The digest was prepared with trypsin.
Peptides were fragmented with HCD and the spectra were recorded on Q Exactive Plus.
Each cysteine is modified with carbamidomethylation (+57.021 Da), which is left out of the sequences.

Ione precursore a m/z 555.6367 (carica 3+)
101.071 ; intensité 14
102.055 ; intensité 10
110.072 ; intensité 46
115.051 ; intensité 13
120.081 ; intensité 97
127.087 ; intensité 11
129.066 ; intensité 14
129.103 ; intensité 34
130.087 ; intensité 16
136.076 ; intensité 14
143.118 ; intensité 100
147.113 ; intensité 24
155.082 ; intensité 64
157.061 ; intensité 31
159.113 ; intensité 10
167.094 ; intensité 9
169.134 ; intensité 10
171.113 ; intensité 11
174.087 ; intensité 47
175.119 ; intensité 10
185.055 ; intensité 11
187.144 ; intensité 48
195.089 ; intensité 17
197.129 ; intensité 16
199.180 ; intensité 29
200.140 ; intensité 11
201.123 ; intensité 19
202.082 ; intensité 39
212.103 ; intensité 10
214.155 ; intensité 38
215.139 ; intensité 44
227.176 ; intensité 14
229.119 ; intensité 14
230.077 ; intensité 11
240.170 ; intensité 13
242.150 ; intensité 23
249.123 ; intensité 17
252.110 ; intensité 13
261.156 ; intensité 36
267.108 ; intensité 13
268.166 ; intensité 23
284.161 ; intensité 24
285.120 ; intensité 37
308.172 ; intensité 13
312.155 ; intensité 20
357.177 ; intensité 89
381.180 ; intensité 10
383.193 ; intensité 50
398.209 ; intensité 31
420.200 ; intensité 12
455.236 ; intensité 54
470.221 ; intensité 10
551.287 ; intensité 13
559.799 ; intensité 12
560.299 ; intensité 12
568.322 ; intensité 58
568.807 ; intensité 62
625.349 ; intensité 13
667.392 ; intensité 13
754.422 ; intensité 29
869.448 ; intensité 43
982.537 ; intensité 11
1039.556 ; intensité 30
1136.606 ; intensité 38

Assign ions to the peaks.
568.807: y11(2+), 568.322: y5, 455.236: y4, 383.193: int PGID, 174.087: a2, 110.072: H immonium, 869.448: y8, 202.082: b2, 1136.606: y11, 285.120: b3-H2O, 261.156: y2, 129.103: y1-H2O, 1039.556: y10, 754.422: y7, 147.113: y1, 268.166: int LPG, 130.087: y1-NH3, 625.349: y12(2+), 308.172: int LGH, 667.392: y6, 560.299: y11-NH3(2+), 559.799: y11-H2O(2+), 185.055: b2-NH3, 982.537: y9

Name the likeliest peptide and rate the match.
NSTLLPGIDSVLGHNK
P(correct): 99%

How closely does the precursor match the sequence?
The deviation from the calculated m/z of 555.6371 is -0.6 ppm.

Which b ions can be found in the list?
b2.

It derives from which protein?
Uncharacterized protein (A1356_10470, A0A291IMN5, Methylomonas koyamae), residues 219 to 234.

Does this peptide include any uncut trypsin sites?
Count: 0.